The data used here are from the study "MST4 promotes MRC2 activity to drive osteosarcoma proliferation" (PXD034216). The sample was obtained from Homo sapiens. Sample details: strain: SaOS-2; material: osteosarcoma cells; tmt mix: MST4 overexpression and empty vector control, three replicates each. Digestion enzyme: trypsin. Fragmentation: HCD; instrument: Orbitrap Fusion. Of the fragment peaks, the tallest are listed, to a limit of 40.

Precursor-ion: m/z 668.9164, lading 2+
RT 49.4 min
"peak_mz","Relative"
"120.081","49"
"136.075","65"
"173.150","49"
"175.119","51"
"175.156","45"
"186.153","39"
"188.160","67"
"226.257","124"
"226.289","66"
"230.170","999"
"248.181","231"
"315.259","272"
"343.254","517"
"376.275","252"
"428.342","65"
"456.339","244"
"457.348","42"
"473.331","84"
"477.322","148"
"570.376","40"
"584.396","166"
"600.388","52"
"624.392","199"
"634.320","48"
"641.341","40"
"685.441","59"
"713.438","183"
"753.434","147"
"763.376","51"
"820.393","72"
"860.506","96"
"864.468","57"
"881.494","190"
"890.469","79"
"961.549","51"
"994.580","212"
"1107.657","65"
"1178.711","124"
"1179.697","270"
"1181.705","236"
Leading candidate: [+229.1629]-LIQEFTK[+229.1629]
Confidence: 99%
Mods: a TMT 6/10/11-plex tag on the N-terminus and a TMT 6/10/11-plex tag on K7
Theoretical neutral mass: 1335.8168 Da
Error: +1.1 ppm
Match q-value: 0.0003
Protein: Nucleotidyltransferase MB21D2 (MB21D2, Q8IYB1)
Position in protein: 39-45
Taxon: Homo sapiens
Measured neutral mass: 1335.818 Da
Annotation: 376.275 [y1]; 477.322 [y2]; 624.392 [y3]; 753.434 [y4]; 881.494 [y5]; 994.580 [y6]; 343.254 [b1]; 456.339 [b2]; 584.396 [b3]; 713.438 [b4]; 860.506 [b5]; 961.549 [b6]; 864.468 [y5-17]; 315.259 [a1]; 428.342 [a2]; 685.441 [a4]; 120.081 [Imm-F]; 230.170 [intact tag]